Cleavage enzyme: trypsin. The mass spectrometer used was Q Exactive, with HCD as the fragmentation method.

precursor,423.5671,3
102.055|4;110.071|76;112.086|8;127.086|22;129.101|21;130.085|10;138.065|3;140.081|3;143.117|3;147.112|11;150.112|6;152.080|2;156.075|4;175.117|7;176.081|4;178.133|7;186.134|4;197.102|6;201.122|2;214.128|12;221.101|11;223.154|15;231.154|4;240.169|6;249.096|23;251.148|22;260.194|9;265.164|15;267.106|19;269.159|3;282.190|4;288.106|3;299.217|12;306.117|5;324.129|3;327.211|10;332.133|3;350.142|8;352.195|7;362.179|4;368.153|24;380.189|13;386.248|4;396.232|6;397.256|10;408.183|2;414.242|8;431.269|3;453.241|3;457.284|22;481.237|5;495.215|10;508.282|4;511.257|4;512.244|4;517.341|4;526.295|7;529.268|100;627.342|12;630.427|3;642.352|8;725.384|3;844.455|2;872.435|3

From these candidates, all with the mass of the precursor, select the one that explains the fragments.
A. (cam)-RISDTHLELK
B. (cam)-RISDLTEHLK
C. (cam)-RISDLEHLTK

Best fit: B
Tally of matched b and y ions: 6 for A, 11 for B and 7 for C.

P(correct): 90%
Fragment annotation: imm(E) (102.055), imm(H) (110.071), imm(R-NH3) (112.086), y1-H2O (129.101), y1-NH3 (130.085), y1 (147.112), a1 (186.134), internal IS (201.122), b1 (214.128), internal HL-CO (223.154), internal EH-H2O (249.096), internal HL (251.148), y2 (260.194), internal EH (267.106), a2 (299.217), b2 (327.211), internal TEH-H2O (350.142), internal EHL-H2O (362.179), internal TEH (368.153), internal EHL (380.189), a3 (386.248), b3-H2O (396.232), y3 (397.256), b3 (414.242), internal LTEH (481.237), y4-H2O (508.282), b4-H2O (511.257), b4-NH3 (512.244), y4 (526.295), b4 (529.268), y5 (627.342), b5 (642.352), b6-H2O (725.384), b7 (872.435)